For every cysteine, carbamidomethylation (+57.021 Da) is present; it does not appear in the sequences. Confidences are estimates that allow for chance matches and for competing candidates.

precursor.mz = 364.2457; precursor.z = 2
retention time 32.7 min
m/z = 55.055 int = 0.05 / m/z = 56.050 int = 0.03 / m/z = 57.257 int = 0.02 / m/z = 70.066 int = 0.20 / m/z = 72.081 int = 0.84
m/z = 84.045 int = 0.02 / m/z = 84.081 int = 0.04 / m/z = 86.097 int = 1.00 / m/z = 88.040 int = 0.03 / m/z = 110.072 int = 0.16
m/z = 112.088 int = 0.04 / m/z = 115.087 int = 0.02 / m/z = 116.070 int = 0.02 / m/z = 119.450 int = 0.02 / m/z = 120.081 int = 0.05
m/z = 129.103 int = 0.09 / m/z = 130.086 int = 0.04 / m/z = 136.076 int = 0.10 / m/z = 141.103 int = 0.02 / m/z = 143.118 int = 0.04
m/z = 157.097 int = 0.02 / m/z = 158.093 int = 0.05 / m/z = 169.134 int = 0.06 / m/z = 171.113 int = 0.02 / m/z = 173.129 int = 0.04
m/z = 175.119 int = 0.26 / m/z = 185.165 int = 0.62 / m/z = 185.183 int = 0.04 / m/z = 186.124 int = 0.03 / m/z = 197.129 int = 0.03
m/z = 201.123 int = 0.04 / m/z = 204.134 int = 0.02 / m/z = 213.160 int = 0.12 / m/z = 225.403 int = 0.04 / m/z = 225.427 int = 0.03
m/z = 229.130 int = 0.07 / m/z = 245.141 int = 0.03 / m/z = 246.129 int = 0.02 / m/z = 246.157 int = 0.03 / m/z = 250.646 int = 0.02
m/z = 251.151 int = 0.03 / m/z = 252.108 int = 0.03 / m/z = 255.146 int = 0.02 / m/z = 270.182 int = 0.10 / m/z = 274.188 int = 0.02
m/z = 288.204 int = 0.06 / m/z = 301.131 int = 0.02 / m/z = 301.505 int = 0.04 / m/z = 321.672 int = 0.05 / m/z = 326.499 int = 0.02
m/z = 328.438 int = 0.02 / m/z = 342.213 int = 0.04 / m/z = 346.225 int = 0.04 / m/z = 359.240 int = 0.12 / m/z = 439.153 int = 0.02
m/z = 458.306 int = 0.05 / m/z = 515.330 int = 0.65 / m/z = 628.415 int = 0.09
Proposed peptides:
#1 VLGVIAR: 0.99
Modifications: none | Explained intensity: 73% | Backbone bonds with an ion: 6 of 6 | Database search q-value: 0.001 | Protein: histidine kinase (OGH68_24505, A0ABY6II14) | Protein positions: 117-123 | Taxon: Streptomyces peucetius | Residues the ladder does not order: none
Annotation:
  175.119 y1
  246.157 y2
  359.240 y3
  458.306 y4
  515.330 y5
  628.415 y6
  213.160 b2
  270.182 b3
  158.093 y1-NH3
  229.130 y2-NH3
  342.213 y3-NH3
  185.165 a2
  129.103 internal-GV-CO
  143.118 internal-LG-CO
  157.097 internal-GV
  171.113 internal-LG
  72.081 V immonium
  86.097 L/I immonium
  112.088 R-NH3 immonium

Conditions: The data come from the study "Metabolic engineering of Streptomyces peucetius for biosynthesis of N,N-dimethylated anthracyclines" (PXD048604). Sampled organism(s): Streptomyces peucetius subsp. caesius. The protein sample was treated with trypsin for digestion. Fragmentation by HCD; spectra measured on Q Exactive HF.